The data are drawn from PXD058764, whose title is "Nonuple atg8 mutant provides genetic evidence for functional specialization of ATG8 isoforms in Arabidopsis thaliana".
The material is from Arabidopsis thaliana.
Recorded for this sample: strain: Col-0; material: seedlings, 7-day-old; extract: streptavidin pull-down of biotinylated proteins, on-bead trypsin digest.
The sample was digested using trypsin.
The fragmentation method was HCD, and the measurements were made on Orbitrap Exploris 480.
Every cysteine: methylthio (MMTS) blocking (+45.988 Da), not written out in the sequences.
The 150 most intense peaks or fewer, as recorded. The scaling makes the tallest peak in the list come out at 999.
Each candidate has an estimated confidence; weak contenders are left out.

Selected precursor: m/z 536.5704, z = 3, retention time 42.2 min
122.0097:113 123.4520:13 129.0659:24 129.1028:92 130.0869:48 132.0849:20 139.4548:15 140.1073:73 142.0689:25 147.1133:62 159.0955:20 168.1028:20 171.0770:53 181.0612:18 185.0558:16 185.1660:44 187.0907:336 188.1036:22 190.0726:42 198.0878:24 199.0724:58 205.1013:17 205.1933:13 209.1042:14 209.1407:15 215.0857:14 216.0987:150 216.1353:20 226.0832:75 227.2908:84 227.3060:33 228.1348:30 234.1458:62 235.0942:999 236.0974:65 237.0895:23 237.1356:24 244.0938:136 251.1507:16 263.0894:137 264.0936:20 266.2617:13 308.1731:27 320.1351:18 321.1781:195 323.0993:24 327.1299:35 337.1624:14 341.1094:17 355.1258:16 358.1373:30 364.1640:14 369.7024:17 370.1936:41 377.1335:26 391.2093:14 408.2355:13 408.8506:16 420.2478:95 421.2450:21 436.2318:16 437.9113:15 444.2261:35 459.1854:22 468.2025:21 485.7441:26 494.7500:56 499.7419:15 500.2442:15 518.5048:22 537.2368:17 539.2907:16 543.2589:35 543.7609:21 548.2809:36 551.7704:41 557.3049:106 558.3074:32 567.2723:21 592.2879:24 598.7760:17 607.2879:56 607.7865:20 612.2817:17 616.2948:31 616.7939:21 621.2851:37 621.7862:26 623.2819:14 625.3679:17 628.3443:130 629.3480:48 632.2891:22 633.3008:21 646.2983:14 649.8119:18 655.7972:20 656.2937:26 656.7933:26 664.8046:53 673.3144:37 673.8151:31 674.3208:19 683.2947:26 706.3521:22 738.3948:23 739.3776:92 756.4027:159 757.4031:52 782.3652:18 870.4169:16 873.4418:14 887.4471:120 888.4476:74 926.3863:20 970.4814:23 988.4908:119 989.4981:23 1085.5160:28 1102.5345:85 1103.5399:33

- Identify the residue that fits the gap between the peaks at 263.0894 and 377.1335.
  The separation is 114.0441, consistent with asparagine (N) at residue mass 114.0429.

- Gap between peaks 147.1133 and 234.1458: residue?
  For a gap of 87.0325, the match is serine (S), with residue mass 87.0320.

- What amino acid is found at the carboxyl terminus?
  K (lysine).

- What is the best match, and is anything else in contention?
  CLNENTMQAHVSSK 99%

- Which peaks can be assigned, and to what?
  a1 122.0097, y1-H2O 129.1028, y1-NH3 130.0869, y1 147.1133, internal-NT-CO 188.1036, internal-NT-H2O 198.0878, internal-AH 209.1042, internal-HV-CO 209.1407, internal-NT 216.0987, y2-H2O 216.1353, internal-NE-H2O 226.0832, internal-LN 228.1348, y2 234.1458, a2 235.0942, a2 13C 236.0974, internal-HV 237.1356, internal-NE 244.0938, b2 263.0894, b2 13C 264.0936, internal-AHV 308.1731, y3 321.1781, internal-QAH 337.1624, internal-NEN 358.1373, y7-H2O 2+ 369.7024, y7-NH3 2+ 370.1936, b3 377.1335, y4 420.2478, internal-QAHV 436.2318, y8 2+ 444.2261, internal-NENT 459.1854, internal-MQAH 468.2025, y9-H2O 2+ 485.7441, y9 2+ 494.7500, y5-H2O 539.2907, y10-NH3 2+ 543.2589, y10-NH3 2+ 13C 543.7609, y10 2+ 551.7704, y5 557.3049, y5 13C 558.3074, y11-H2O 2+ 607.2879, y11-H2O 2+ 13C 607.7865, y11 2+ 616.2948, y11 2+ 13C 616.7939, y6 628.3443, y6 13C 629.3480, y12-NH3 2+ 664.8046, y12 2+ 673.3144, y12 2+ 13C 673.8151, y12 2+ 13C2 674.3208, y7-H2O 738.3948, y7-NH3 739.3776, y7 756.4027, y7 13C 757.4031, y8-NH3 870.4169, y8 887.4471, y8 13C 888.4476, y9-H2O 970.4814, y9 988.4908, y9 13C 989.4981, y10-NH3 1085.5160, y10 1102.5345, y10 13C 1103.5399

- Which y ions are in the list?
  y1, y2, y3, y4, y5, y6, y7, y8, y9, y10, y11 and y12.

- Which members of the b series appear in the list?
  b2 and b3.

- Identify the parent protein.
  Stress response protein (At1g60640, A0A5S9WQY2), residues 125 to 138 (shared; other genes: 4).